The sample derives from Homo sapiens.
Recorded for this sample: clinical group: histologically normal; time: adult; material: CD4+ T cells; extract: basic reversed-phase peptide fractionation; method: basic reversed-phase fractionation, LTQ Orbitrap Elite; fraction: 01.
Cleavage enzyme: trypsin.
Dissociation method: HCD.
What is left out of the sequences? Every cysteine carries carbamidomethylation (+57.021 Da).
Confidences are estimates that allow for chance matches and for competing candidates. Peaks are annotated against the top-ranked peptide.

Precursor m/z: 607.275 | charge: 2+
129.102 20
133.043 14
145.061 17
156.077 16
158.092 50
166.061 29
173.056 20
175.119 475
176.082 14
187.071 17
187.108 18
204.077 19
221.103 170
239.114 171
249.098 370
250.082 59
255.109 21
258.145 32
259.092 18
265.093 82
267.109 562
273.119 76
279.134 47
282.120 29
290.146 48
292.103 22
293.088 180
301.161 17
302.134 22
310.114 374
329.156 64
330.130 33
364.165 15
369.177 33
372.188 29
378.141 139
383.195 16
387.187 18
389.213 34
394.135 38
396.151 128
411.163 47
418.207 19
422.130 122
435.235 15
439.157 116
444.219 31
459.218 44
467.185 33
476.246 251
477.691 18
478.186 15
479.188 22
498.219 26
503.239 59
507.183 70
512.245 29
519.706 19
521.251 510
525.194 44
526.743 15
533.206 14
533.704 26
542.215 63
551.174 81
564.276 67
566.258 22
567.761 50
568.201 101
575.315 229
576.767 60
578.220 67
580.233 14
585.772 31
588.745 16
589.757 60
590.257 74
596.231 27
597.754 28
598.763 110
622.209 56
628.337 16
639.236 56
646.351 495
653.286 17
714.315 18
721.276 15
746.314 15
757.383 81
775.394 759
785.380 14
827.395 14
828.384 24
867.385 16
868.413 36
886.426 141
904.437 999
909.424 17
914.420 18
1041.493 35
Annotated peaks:
145.06  a1
158.09  y1-NH3
173.06  b1
175.12  y1
187.11  internal VS
239.11  internal HE-CO
249.10  internal HE-H2O
258.15  internal AVS
259.09  internal EE
267.11  internal HE
273.12  y2-NH3
282.12  a2
290.15  y2
292.10  b2-H2O
302.13  internal SVD
310.11  b2
330.13  internal EEA
372.19  y3-NH3
378.14  internal HEE-H2O
387.19  internal EAVS
389.21  y3
396.15  internal HEE
411.16  a3
439.16  b3
459.22  y4-NH3
467.19  internal HEEA
476.25  y4
512.25  y9-H2O++
521.25  y9++
568.20  b4
575.32  y5
598.76  prec-NH3++
628.34  y6-H2O
639.24  b5
646.35  y6
757.38  y7-H2O
775.39  y7
886.43  y8-H2O
904.44  y8
1041.49  y9
Matches:
#1 [Carbamyl]-EHEEAVSVDR: very high
PTMs: carbamylation on the N-terminus; Calculated monoisotopic mass: 1212.5371 Da; Share of listed intensity explained: 74%; Cleavages seen: 9 of 9; Protein: S-methyl-5'-thioadenosine phosphorylase (MTAP, Q13126); Organism: Homo sapiens; Neutral mass: 1212.535 Da